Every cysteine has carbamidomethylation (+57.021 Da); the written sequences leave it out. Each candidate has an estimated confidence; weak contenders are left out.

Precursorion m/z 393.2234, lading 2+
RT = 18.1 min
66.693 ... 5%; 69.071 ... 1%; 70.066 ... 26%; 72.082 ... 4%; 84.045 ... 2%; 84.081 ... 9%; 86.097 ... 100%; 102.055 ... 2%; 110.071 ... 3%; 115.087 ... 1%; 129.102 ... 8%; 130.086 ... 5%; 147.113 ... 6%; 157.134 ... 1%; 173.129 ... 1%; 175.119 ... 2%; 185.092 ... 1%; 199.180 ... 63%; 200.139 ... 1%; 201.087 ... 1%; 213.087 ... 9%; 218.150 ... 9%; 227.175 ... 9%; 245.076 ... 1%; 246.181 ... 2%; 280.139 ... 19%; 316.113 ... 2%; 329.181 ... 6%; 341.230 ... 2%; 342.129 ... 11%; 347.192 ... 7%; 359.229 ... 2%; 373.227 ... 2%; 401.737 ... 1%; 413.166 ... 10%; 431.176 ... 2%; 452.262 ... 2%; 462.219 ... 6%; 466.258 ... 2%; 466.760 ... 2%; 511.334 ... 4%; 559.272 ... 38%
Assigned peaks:
ion	m/z
P immonium	70.07
E-H2O immonium	84.05
K-NH3 immonium	84.08
L/I immonium	86.10
E immonium	102.06
y1-H2O	129.10
y1-NH3	130.09
y1	147.11
internal PD-CO	185.09
a2	199.18
y2-H2O	200.14
internal EA	201.09
internal PD	213.09
y2	218.15
b2	227.18
internal DE	245.08
y5^2	280.14
internal DEA	316.11
y3-H2O	329.18
internal PDE	342.13
y3	347.19
internal PDEA	413.17
y4	462.22
y5	559.27
Candidates, best first:
1. LIPDEAK, confident
Mods: none
Chemical formula: C35H60N8O12
Precursor error: -1.0 ppm
Share of listed intensity explained: 90%
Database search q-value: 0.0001
From protein: Chaperone protein HtpG (htpG, Q1CZI7)

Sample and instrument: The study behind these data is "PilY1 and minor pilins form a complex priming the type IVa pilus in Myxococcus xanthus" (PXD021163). The sample under study is from Myxococcus xanthus DK 1622. Recorded for this sample: strain: DK1622 derivative. The proteins underwent trypsin digestion. Instrument: Q Exactive.